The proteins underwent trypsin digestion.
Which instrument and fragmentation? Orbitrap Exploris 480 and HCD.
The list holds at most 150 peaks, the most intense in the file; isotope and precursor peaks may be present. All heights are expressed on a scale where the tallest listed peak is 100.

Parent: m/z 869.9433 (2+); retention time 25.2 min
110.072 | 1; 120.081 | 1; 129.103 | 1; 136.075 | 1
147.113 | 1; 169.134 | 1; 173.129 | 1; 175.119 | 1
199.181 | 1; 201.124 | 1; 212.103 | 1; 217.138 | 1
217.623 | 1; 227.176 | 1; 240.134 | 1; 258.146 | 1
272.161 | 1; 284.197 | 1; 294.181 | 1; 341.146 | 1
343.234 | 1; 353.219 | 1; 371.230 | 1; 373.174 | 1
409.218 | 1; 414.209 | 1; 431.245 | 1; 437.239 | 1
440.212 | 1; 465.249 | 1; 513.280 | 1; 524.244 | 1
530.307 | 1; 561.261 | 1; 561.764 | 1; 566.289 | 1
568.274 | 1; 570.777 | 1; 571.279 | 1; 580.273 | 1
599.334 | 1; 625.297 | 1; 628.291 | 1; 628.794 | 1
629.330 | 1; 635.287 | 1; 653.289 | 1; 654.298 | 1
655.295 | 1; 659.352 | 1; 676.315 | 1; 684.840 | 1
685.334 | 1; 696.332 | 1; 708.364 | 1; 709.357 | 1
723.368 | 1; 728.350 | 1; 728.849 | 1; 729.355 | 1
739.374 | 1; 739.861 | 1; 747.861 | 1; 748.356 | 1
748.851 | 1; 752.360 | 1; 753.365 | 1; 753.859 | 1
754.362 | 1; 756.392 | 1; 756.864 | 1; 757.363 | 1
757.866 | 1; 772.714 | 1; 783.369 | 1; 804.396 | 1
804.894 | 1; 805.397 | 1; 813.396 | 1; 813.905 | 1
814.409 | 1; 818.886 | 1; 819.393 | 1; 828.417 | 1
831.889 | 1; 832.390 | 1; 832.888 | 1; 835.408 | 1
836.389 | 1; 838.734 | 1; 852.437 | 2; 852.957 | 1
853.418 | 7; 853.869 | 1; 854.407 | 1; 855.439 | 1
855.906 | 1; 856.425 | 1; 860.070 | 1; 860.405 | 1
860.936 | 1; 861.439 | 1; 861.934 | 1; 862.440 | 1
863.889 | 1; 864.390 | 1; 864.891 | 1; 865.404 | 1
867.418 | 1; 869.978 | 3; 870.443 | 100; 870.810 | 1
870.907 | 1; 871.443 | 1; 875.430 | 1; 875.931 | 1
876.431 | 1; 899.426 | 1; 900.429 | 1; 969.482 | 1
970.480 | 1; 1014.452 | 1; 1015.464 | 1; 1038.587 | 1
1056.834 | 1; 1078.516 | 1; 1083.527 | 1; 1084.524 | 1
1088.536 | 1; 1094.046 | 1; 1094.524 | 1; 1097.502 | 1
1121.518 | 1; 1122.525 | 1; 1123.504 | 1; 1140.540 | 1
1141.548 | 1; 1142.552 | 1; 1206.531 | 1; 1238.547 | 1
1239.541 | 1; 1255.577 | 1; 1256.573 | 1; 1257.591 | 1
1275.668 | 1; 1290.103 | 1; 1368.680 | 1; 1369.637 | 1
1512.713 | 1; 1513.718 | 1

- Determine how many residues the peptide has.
  Its length is 16 residues.

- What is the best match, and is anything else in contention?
  ILGSIDGNNFKN(deam)GNFK
Reliability: 0.99

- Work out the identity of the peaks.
  120.081 imm F, 129.103 y(1)-H2O, 147.113 y(1), 199.181 a(2), 227.176 b(2), 240.134 internal-LGS-H2O, 258.146 internal-LGS, 284.197 b(3), 294.181 y(2), 343.234 a(4), 353.219 b(4)-H2O, 371.230 b(4), 373.174 internal-GSID, 465.249 y(4), 570.777 y(10)²⁺, 571.279 y(10)²⁺+i, 580.273 y(5), 599.334 b(6), 628.291 y(11)²⁺, 628.794 y(11)²⁺+i, 676.315 y(12)-NH3²⁺, 684.840 y(12)²⁺, 708.364 y(6), 723.368 b(14)²⁺, 728.350 y(13)²⁺, 728.849 y(13)²⁺+i, 729.355 y(13)²⁺+2i, 747.861 y(14)-H2O²⁺, 748.356 y(14)-NH3²⁺, 748.851 y(14)-NH3²⁺+i, 756.864 y(14)²⁺, 757.363 y(14)²⁺+i, 757.866 y(14)²⁺+2i, 804.396 y(15)-H2O²⁺, 804.894 y(15)-NH3²⁺, 805.397 y(15)-NH3²⁺+i, 813.396 y(15)²⁺, 813.905 y(15)²⁺+i, 814.409 y(15)²⁺+2i, 855.439 y(7), 860.936 prec-H2O²⁺, 861.439 prec-NH3²⁺, 861.934 prec-NH3²⁺+i, 862.440 prec-NH3²⁺+2i, 867.418 b(9)-NH3, 969.482 y(8), 970.480 y(8)+i, 1083.527 y(9), 1084.524 y(9)+i, 1123.504 y(10)-NH3, 1140.540 y(10), 1141.548 y(10)+i, 1142.552 y(10)+2i, 1238.547 y(11)-NH3, 1239.541 y(11)-NH3+i, 1255.577 y(11), 1256.573 y(11)+i, 1512.713 y(14), 1513.718 y(14)+i

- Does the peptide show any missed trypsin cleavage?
  It contains 1, located after K11.